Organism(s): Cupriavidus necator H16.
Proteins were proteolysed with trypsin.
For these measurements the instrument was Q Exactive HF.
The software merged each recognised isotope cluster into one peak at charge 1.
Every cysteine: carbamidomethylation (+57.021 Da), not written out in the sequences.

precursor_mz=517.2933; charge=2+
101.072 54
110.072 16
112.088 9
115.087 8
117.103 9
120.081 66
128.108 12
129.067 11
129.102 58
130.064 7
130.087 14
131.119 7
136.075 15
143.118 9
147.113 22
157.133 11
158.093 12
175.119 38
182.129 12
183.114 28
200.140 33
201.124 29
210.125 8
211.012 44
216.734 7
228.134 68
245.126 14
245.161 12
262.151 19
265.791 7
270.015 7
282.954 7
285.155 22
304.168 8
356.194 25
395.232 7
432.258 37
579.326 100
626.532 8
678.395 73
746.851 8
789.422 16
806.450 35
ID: AGVQVFGISR [0.99]
Elemental formula: C46H76N14O13 | Calculated mass: 1032.5716 Da | Precursor mass error: +0.4 ppm | Bond coverage: 7 of 9 | Taxon: Cupriavidus necator
Labelled peaks: [(579.326, "y5"), (678.395, "y6"), (228.134, "b3"), (120.081, "imm F"), (101.072, "a2"), (175.119, "y1"), (432.258, "y4"), (806.450, "y7"), (200.140, "a3"), (201.124, "IS internal"), (183.114, "IS-18 internal"), (356.194, "b4"), (285.155, "GVQ internal"), (262.151, "y2"), (789.422, "y7-17"), (245.126, "y2-17"), (158.093, "y1-17"), (129.067, "b2"), (112.088, "imm R-17"), (210.125, "b3-18"), (304.168, "VFG internal")]